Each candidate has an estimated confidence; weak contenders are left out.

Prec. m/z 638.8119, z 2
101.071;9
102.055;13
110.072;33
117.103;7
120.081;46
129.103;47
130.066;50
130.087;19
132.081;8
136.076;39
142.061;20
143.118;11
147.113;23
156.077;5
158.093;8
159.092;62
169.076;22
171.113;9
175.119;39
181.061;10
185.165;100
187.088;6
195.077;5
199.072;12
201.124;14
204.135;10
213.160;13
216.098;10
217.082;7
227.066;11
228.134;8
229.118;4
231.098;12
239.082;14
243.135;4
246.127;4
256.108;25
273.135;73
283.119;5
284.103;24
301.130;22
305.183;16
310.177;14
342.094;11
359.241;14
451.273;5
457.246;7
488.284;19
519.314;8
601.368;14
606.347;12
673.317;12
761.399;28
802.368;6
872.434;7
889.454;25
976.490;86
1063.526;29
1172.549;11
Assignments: 175.119 y1 +R; 359.241 y3 +LA; 488.284 y4 +E; 601.368 y5 +I; 761.399 y6 +C(cam); 889.454 y7 +Q; 976.490 y8 +S; 301.130 b2 +NW; 158.093 y1-NH3; 872.434 y7-NH3; 283.119 b2-H2O; 284.103 b2-NH3; 273.135 a2; 101.071 imm(Q); 102.055 imm(E); 159.092 imm(W)
Putative peptide: NWSQC(cam)IELAR
Certainty: 99%
PTMs: carbamidomethylation on C5
Explained intensity: 38%
Organism: Equus caballus
Precursor neutral mass: 1275.609 Da
Order not fixed by the main ion series: N1-W2, L8-A9

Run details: Sample species: Equus caballus. Recorded for this sample: material: synovial fluid; extract: ProteoMiner depleted. The protease here was trypsin. Acquisition was done on Q Exactive.